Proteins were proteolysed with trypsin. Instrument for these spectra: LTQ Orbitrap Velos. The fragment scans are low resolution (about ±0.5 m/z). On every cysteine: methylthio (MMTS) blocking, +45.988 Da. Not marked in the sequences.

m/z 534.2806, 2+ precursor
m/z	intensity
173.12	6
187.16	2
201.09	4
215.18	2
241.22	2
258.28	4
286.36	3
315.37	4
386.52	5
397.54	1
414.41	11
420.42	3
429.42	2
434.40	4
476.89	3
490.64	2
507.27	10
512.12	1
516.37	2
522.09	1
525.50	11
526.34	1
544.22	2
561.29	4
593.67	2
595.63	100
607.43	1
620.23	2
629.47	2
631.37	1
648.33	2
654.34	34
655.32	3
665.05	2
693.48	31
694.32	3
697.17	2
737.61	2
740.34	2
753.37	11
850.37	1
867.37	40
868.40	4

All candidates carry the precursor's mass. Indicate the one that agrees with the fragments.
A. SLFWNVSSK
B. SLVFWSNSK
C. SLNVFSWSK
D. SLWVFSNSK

C, sequence SLNVFSWSK. b and y ions with a match: 6 for A, 4 for B, 12 for C and 4 for D.

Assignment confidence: 99%
Explained peaks: 867.37 -> y7, 654.34 -> y5, 414.41 -> b4, 753.37 -> y6, 525.50 -> parent-H2O(2+), 507.27 -> y4, 173.12 -> a2, 434.40 -> y7(2+), 201.09 -> b2, 315.37 -> b3, 561.29 -> b5, 868.40 -> y7 iso1, 420.42 -> y3, 655.32 -> y5 iso1, 648.33 -> b6